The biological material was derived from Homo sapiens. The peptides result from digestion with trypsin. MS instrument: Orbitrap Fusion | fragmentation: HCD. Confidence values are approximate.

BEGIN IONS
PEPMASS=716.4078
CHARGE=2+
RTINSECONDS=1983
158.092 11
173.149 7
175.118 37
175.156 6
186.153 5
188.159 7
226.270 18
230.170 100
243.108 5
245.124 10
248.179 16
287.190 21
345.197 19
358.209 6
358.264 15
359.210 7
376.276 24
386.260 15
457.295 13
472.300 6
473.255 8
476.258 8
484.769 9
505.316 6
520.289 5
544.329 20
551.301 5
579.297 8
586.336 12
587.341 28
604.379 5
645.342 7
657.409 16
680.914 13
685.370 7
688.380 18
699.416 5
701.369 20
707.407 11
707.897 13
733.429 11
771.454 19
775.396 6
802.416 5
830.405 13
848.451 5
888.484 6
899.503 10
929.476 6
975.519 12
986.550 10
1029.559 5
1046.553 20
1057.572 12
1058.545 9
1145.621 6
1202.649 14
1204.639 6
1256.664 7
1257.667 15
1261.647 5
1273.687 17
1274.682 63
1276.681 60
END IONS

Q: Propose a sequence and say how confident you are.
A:
#1 [+229.1629]-GVASLNQSALSR 99%

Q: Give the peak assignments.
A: 175.118 is y1; 775.396 is y7; 888.484 is y8; 975.519 is y9; 1046.553 is y10; 1145.621 is y11; 287.190 is b1; 386.260 is b2; 457.295 is b3; 544.329 is b4; 657.409 is b5; 771.454 is b6; 899.503 is b7; 986.550 is b8; 1057.572 is b9; 158.092 is y1-NH3; 245.124 is y2-NH3; 358.209 is y3-NH3; 358.264 is a2; 707.407 is p-H2O++; 707.897 is p-NH3++; 230.170 is intact tag

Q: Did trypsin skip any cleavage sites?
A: Zero.